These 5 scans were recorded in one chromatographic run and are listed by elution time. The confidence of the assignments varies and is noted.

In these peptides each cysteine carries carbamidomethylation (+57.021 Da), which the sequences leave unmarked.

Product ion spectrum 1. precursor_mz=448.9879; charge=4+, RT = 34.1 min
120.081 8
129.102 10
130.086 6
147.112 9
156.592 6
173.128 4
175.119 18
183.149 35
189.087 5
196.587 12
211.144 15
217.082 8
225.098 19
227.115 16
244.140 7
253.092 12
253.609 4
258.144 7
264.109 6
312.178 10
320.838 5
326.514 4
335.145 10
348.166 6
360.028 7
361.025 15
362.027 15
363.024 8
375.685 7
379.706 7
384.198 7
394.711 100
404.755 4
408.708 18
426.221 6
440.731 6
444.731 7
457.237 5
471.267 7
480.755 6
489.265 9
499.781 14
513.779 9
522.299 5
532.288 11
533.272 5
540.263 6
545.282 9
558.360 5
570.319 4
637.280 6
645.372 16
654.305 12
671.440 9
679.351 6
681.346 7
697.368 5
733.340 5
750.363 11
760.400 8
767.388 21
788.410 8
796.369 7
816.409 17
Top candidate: SRPLAN(-nh3)GHPILNNNHR
Confidence: 70%
Other candidates: something else (30%)
Peaks accounted for: y1 at 175.119, y2 at 312.178, y2^2 at 156.592, y3 at 426.221, y4 at 540.263, y5 at 654.305, y6 at 767.388, y6^2 at 384.198, y8^2 at 489.265, y8^3 at 326.514, b2 at 244.140, b7 at 679.351, b8 at 816.409, b8^2 at 408.708, b9^2 at 457.237, b10^2 at 513.779, b11^2 at 570.319, y5-NH3 at 637.280, y6-NH3 at 750.363, y6-NH3^2 at 375.685, y8-NH3^2 at 480.755, b2-NH3 at 227.115, a8 at 788.410, parent-NH3^4 at 444.731

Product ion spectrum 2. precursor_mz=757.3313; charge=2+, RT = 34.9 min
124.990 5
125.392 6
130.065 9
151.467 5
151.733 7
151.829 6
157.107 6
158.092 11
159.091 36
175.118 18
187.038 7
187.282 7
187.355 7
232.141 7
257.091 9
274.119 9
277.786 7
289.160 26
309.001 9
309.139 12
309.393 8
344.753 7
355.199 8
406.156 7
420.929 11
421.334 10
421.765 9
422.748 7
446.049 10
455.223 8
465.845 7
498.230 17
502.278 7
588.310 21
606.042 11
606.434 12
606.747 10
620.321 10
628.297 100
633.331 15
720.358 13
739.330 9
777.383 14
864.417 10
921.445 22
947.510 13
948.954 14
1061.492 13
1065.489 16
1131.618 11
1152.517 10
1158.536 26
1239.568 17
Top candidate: WSSSGSGSGSGSGSLGR with an M+1 precursor
Confidence: 90%
Peaks accounted for: y1 at 175.118, y2 at 232.141, y7 at 633.331, y8 at 720.358, y9 at 777.383, y10 at 864.417, y11 at 921.445, y13 at 1065.489, y14 at 1152.517, y15 at 1239.568, b2 at 274.119, y1-H2O at 157.107, y1-NH3 at 158.092, imm(W) at 159.091

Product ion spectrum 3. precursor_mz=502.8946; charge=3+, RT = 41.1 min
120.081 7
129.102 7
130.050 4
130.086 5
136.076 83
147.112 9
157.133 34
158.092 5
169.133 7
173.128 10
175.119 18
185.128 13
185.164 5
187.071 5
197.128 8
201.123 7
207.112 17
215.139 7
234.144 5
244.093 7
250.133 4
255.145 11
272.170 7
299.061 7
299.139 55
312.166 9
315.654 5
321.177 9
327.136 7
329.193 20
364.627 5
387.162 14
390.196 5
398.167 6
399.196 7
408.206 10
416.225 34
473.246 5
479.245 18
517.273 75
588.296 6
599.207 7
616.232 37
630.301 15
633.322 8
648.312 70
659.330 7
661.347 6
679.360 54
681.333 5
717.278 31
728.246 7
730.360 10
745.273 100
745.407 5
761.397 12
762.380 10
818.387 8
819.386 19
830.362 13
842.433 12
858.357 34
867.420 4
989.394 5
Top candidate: RDDDNELMTSGPR with an M+1 precursor
Confidence: 99%
Peaks accounted for: y1 at 175.119, y2 at 272.170, y3 at 329.193, y4 at 416.225, y5 at 517.273, y6 at 648.312, y7 at 761.397, b3 at 387.162, b5 at 616.232, b6 at 745.273, b7 at 858.357, b8 at 989.394, y1-NH3 at 158.092, y2-NH3 at 255.145, y3-NH3 at 312.166, y4-NH3 at 399.196, y5-H2O^2 at 250.133, y6-H2O at 630.301, y6-H2O^2 at 315.654, b5-NH3 at 599.207, b6-NH3 at 728.246, b6-NH3^2 at 364.627, a6 at 717.278, a7 at 830.362, internal NE at 244.093

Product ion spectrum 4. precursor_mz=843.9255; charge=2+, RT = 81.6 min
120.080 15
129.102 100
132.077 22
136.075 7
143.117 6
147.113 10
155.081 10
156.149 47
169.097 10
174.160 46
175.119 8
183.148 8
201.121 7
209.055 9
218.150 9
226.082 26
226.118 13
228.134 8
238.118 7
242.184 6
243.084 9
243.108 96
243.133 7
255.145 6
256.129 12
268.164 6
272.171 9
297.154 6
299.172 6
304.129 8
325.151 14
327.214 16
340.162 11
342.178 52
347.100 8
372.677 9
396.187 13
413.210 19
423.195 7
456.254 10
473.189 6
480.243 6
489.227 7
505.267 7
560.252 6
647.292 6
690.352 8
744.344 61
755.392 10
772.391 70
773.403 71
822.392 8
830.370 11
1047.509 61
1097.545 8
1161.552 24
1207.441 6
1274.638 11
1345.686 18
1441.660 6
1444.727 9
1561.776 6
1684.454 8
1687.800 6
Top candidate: NQVALNPQNT(fo)VFDAK
Confidence: 85%
Other candidates: something else (15%)
Peaks accounted for: y1 at 147.113, y2 at 218.150, y4 at 480.243, y7 at 822.392, y9 at 1047.509, y10 at 1161.552, y11 at 1274.638, y12 at 1345.686, y13 at 1444.727, b2 at 243.108, b3 at 342.178, b4 at 413.210, y1-H2O at 129.102, y2-NH3 at 201.121, y6-H2O at 690.352, b2-NH3 at 226.082, b3-NH3 at 325.151, b4-NH3 at 396.187, internal QVA at 299.172, internal NPQ at 340.162, imm(F) at 120.080

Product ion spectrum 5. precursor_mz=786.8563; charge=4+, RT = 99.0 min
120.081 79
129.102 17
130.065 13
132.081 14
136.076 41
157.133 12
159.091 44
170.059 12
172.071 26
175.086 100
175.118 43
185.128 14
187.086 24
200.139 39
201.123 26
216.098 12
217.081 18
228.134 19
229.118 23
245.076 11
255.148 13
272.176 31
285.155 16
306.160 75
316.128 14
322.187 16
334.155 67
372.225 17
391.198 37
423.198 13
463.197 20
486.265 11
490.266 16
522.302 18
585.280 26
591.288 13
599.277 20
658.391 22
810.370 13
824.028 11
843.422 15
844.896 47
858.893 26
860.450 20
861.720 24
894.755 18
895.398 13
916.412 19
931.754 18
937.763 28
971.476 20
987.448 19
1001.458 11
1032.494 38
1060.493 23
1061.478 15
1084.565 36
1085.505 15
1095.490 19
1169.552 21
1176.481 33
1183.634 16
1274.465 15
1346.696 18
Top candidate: FWEVISDEHGIDPT(fo)GTYHGDSDLQLER
Confidence: 45%
Other candidates: FWEVISDEHGIDPTGT(fo)YHGDSDLQLER (45%); something else (10%)
Peaks accounted for (first sequence): y1 at 175.118, y5 at 658.391, y7 at 860.450, y9 at 1032.494, y10 at 1169.552, y10^2 at 585.280, y14^2 at 810.370, y15^2 at 858.893, y16^2 at 916.412, y18^2 at 1001.458, y22^3 at 824.028, y23^3 at 861.720, y24^3 at 894.755, y25^3 at 937.763, b2 at 334.155, b3 at 463.197, y7-NH3 at 843.422, y19-NH3^2 at 1061.478, a2 at 306.160, internal IS at 201.123, internal DE-CO at 217.081, internal EV at 229.118, internal DE at 245.076, internal WE at 316.128, internal HGID at 423.198, imm(F) at 120.081, imm(Y) at 136.076, imm(W) at 159.091

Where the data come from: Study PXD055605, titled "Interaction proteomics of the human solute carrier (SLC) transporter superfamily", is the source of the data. The origin of the sample is Homo sapiens. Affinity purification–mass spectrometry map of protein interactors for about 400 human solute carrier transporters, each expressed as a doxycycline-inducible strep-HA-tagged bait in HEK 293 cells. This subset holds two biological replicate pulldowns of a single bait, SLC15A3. The sample: strain: HEK 293 Jump In T-REx; material: cells; genotype: overexpression of strep-HA-tagged SLC15A3; treatment: doxycycline induction; dose: 1 µg/mL doxycycline; time: 24 h induction; medium: high-glucose DMEM with 10% FBS; extract: StrepTactin affinity purification. enzyme=trypsin. How were the spectra acquired? On Q Exactive, using HCD.